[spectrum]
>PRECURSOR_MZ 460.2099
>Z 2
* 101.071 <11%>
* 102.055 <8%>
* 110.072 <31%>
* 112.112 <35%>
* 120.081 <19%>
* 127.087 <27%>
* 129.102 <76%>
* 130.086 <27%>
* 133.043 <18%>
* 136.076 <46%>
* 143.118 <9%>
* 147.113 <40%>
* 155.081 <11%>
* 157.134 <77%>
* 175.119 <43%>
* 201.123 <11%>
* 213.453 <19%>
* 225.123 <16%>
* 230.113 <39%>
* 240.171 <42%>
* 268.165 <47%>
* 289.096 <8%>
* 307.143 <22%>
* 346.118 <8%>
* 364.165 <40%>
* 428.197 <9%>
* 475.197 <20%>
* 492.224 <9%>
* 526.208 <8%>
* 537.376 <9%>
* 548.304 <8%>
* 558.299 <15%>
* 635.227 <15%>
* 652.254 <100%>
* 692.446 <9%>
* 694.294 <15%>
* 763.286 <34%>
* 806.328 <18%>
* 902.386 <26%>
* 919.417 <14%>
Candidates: {"[Delta:H(2)C(2)]-LQC[Carbamidomethyl]QGC[Carbamidomethyl]K": "fairly confident"}
Precursor neutral mass: 918.405 Da
Order taken from the database: L1-Q2
Fragment assignments: 101.071 = imm. Q; 112.112 = a1; 129.102 = y1-H2O; 130.086 = y1-NH3; 133.043 = imm. C(cam); 147.113 = y1; 240.171 = a2; 268.165 = b2; 289.096 = int QC[Carbamidomethyl]; 307.143 = y2; 346.118 = int C[Carbamidomethyl]QG; 364.165 = y3; 428.197 = b3; 475.197 = y4-NH3; 492.224 = y4; 635.227 = y5-NH3; 652.254 = y5; 763.286 = y6-NH3; 919.417 = precursor

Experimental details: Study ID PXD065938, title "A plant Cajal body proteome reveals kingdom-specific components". Material from Nicotiana benthamiana was analysed. Sample details: material: leaf; extract: streptavidin-enriched biotinylated proteins; treatment: biotin labelling; method: Q Exactive HF, top7; pooled peak list. Protein cleavage by trypsin. Charge deconvolution was applied to those fragments whose charge was readable.